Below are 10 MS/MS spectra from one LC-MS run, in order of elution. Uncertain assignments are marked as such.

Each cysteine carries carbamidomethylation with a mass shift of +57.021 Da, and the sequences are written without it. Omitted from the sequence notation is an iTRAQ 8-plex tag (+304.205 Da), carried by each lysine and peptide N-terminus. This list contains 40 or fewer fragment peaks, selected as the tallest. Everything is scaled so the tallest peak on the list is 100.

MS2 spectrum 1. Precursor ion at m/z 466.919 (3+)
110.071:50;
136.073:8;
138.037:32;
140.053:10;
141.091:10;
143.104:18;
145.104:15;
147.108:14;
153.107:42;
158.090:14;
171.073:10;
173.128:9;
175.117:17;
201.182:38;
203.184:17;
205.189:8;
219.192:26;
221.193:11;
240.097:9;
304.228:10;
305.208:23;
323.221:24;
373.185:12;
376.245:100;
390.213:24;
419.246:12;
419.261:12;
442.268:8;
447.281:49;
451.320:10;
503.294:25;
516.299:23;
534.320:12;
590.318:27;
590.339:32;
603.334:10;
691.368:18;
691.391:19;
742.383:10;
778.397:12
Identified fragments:
m/z 158.090: y_1-NH3
m/z 175.117: y_1
m/z 305.208: intact tag
m/z 373.185: y_3-NH3
m/z 376.245: b_1
m/z 390.213: y_3
m/z 447.281: b_2
m/z 503.294: y_4
m/z 516.299: b_3-H2O
m/z 534.320: b_3
m/z 590.318: y_5
m/z 603.334: b_4-H2O
m/z 691.368: y_6
m/z 778.397: y_7
Best match: AASSSTSLNTR [99%]
Mods: only the fixed ones
Chemical formula: C49[13C]7H99N18[15N]O22
Calculated mass: 1397.7417 Da
From protein: HTH cro/C1-type domain-containing protein (Ahy_A07g037241, A0A445CI67)
Order taken from the database: N9-T10

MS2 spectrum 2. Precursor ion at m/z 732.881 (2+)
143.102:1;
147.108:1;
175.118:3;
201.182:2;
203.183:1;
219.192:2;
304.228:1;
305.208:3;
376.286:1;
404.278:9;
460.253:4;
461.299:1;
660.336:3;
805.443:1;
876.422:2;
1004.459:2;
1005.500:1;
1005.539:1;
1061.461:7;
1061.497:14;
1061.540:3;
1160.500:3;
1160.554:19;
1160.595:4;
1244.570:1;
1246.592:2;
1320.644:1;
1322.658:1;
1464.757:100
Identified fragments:
m/z 175.118: y_1
m/z 376.286: a_1
m/z 404.278: b_1
m/z 460.253: y_4
m/z 461.299: b_2
m/z 660.336: y_6
m/z 805.443: b_6
m/z 876.422: y_8
m/z 1004.459: y_10
m/z 1005.500: b_8
m/z 1061.497: y_11
m/z 1464.757: precursor
Best match: VGGASEAEVGER [99%]
Mods: only the fixed ones
Chemical formula: C53[13C]7H101N18[15N]O23
Calculated mass: 1463.7523 Da
Order taken from the database: G3-A4, S5-E6, A7-E8, V9-E11

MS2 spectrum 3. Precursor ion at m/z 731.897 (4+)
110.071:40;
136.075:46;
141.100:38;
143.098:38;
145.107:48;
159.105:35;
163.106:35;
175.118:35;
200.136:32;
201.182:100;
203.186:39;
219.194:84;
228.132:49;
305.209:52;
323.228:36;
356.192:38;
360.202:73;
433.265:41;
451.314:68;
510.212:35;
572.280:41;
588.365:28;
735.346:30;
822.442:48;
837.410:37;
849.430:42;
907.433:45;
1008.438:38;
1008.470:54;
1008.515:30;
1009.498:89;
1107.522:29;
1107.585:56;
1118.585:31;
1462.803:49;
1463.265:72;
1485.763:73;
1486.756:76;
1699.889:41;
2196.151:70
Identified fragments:
m/z 110.071: imm. H
m/z 433.265: b_1
m/z 451.314: y_1
m/z 822.442: b_9(2+)
Best match: QISSEMACKPPGEEIAHK [60%]; alternatively other [40%]

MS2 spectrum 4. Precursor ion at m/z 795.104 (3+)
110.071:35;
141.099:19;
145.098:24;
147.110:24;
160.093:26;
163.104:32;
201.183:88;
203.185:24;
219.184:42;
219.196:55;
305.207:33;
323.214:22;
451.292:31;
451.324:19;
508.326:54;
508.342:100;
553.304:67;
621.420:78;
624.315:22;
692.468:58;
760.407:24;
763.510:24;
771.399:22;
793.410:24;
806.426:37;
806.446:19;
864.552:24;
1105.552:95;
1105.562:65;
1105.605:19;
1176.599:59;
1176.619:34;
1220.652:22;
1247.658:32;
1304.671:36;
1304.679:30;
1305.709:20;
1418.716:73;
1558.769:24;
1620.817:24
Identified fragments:
m/z 451.324: y_1
m/z 508.342: y_2
m/z 553.304: b_7(2+)
m/z 621.420: y_3
m/z 692.468: y_4
m/z 763.510: y_5
m/z 806.426: b_4
m/z 864.552: y_6
m/z 1105.562: b_7
m/z 1176.619: b_8
m/z 1247.658: b_9
m/z 1304.671: b_10
m/z 1418.716: b_11
m/z 1620.817: b_13
Best match: ERTDALDAAGNTTAAIGK [99%]
Mods: only the fixed ones
Chemical formula: C86[13C]14H171N29[15N]2O35
Calculated mass: 2382.2964 Da
Order taken from the database: E1-D4, A5-D7

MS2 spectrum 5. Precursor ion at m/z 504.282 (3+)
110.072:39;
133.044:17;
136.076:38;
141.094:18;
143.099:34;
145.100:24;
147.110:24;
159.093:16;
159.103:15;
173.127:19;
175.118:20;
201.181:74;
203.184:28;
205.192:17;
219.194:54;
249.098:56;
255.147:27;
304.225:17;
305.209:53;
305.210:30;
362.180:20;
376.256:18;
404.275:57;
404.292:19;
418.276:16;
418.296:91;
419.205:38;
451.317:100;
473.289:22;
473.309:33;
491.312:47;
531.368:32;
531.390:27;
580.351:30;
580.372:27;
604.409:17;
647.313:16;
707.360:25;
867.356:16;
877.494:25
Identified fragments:
m/z 133.044: imm. C(cam)
m/z 136.076: imm. Y
m/z 175.118: y_1
m/z 255.147: y_2-NH3
m/z 305.210: intact tag
m/z 418.296: b_1
m/z 531.390: b_2
m/z 707.360: y_7
Best match: LIICGGSAYPR [90%]
Mods: only the fixed ones
Chemical formula: C60[13C]7H111N18[15N]O18S
Calculated mass: 1509.8280 Da
Order taken from the database: I3-C4, G5-P10

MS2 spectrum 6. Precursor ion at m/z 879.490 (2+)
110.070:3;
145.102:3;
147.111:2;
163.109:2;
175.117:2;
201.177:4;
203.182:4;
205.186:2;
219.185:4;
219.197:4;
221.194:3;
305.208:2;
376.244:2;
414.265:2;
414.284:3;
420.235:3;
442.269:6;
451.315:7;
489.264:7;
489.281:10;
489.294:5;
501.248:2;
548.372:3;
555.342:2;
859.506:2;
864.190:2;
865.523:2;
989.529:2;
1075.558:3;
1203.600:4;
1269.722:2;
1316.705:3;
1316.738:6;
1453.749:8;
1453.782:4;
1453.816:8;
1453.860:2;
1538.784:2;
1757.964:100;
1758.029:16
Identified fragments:
m/z 110.070: imm. H
m/z 175.117: y_1
m/z 305.208: intact tag
m/z 414.284: a_1
m/z 442.269: b_1
m/z 489.281: y_5
m/z 555.342: b_2
m/z 865.523: b_5-H2O
m/z 1075.558: y_11
m/z 1203.600: y_12
m/z 1269.722: b_9
m/z 1316.705: y_13
m/z 1757.964: precursor
Best match: HLQSILSADGGLSR [90%]
Mods: only the fixed ones
Chemical formula: C68[13C]7H128N23[15N]O24
Calculated mass: 1756.9739 Da
From protein: glycine--tRNA ligase (Ahy_A04g017085, A0A445D9W9)
Order taken from the database: S4-D9, G10-S13

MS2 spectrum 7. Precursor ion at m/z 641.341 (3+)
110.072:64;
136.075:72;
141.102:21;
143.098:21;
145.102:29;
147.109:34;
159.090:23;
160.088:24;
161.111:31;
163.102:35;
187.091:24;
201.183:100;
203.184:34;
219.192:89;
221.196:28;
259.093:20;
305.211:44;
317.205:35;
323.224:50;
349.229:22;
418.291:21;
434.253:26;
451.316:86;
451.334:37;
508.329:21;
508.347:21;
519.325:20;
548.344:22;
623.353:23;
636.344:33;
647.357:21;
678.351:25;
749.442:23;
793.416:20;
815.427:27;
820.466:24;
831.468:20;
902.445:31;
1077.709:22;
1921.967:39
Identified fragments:
m/z 110.072: imm. H
m/z 305.211: intact tag
m/z 636.344: b_3
m/z 678.351: y_5
m/z 749.442: b_4
m/z 815.427: y_6
m/z 820.466: b_5
m/z 902.445: y_7
Best match: TETLAAESHLFENR [75%]; alternatively other [25%]

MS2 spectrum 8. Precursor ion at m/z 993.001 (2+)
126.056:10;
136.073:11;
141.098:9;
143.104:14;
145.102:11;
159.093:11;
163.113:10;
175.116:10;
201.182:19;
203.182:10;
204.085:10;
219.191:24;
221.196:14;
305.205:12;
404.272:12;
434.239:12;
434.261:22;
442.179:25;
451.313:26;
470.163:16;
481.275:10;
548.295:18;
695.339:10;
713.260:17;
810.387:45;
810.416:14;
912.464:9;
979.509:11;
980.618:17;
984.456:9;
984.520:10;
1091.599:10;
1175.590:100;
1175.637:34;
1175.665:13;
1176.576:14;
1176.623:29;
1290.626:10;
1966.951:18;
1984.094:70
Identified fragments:
m/z 136.073: imm. Y
m/z 175.116: y_1
m/z 434.261: b_1
m/z 548.295: b_2
m/z 810.387: b_4
m/z 1175.590: y_10
m/z 1290.626: y_11
Best match: ENFDPVEIAQAYER [90%]
Mods: only the fixed ones
Chemical formula: C81[13C]7H133N22[15N]O29
Calculated mass: 1983.9845 Da
Order taken from the database: P5-E13

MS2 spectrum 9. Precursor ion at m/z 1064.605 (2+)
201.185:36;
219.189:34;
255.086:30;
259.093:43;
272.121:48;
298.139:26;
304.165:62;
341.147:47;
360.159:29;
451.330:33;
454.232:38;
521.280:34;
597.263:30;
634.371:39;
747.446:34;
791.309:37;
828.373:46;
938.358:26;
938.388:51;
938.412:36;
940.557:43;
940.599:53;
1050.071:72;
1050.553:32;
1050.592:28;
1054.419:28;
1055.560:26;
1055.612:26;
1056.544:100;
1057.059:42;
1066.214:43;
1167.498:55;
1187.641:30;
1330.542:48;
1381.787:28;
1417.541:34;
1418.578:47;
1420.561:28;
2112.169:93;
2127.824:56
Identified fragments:
m/z 521.280: b_2
m/z 634.371: b_3
m/z 747.446: b_4
m/z 1055.612: precursor-H2O(2+)
m/z 1381.787: y_11
Best match: TDLISSLLATEAGTK [60%]; alternatively other [40%]

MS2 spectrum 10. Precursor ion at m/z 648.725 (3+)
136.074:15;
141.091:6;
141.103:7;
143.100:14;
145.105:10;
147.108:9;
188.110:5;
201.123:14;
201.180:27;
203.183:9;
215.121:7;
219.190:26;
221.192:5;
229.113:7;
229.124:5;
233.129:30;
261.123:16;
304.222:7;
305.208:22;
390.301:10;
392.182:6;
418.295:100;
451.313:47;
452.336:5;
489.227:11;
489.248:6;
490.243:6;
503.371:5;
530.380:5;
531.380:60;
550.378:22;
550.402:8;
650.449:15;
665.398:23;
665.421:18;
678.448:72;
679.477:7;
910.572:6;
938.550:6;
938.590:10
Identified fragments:
m/z 136.074: imm. Y
m/z 233.129: internal PY-CO
m/z 261.123: internal PY
m/z 390.301: a_1
m/z 392.182: internal YLD
m/z 418.295: b_1
m/z 451.313: y_1
m/z 531.380: b_2
m/z 550.378: y_2
m/z 650.449: a_3
m/z 665.421: y_3
m/z 678.448: b_3
m/z 910.572: a_5
m/z 938.550: b_5
Best match: LIFPYLDLDVK [99%]
Mods: only the fixed ones
Chemical formula: C80[13C]14H150N18[15N]2O23
Calculated mass: 1943.1593 Da
Order taken from the database: P4-Y5, L6-L8

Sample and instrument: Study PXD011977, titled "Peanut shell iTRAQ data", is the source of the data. The material is from Arachis hypogaea. Sample details: run type: fraction series; material: shell; extract: high-pH reversed-phase peptide fraction; itraq channels: mixed treatment conditions. Digest: trypsin. Acquisition instrument: TripleTOF 5600.